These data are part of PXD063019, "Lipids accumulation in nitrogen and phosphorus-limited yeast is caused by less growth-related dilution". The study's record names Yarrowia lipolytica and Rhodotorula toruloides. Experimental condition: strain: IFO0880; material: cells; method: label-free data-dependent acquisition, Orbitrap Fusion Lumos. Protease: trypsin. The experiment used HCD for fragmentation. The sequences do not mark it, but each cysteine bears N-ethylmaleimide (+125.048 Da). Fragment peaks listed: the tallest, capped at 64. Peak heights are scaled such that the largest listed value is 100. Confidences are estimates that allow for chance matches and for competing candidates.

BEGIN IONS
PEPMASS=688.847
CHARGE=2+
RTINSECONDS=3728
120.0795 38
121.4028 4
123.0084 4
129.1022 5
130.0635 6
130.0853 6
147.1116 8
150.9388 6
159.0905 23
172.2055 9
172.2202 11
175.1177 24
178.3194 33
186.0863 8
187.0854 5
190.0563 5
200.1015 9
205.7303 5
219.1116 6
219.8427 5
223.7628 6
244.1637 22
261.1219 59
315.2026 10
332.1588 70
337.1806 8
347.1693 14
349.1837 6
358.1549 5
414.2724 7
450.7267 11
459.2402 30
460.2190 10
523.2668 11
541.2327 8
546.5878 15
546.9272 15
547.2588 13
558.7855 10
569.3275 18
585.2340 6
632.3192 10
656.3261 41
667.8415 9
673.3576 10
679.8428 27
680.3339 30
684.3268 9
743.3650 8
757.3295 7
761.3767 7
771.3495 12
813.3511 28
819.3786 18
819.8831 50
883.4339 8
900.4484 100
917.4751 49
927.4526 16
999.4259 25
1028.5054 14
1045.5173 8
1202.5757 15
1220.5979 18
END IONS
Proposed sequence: (+42.01)-AFAQPFPMNRR
Match confidence: secure
Elemental formula: C62H93N19O15S
Calculated mass: 1375.6819 Da
Intensity explained: 56%
Precursor neutral mass: 1375.679 Da
Stretches of unproven order: P5-F6, P7-R10
Fragment assignments: immonium F = 120.0795, y(1) = 175.1177, internal-AQ = 200.1015, internal-FA = 219.1116, b(2) = 261.1219, b(3) = 332.1588, y(5)^2 = 337.1806, internal-FAQ = 347.1693, y(7)-17^2 = 450.7267, y(7)^2 = 459.2402, b(4) = 460.2190, y(8)^2 = 523.2668, y(9)^2 = 558.7855, y(10)^2 = 632.3192, y(5)-17 = 656.3261, y(5) = 673.3576, precursor-18^2 = 679.8428, precursor-17^2 = 680.3339, internal-PFPMNR = 743.3650, y(7)-17 = 900.4484, y(7) = 917.4751, y(8)-17 = 1028.5054, y(8) = 1045.5173, b(10) = 1202.5757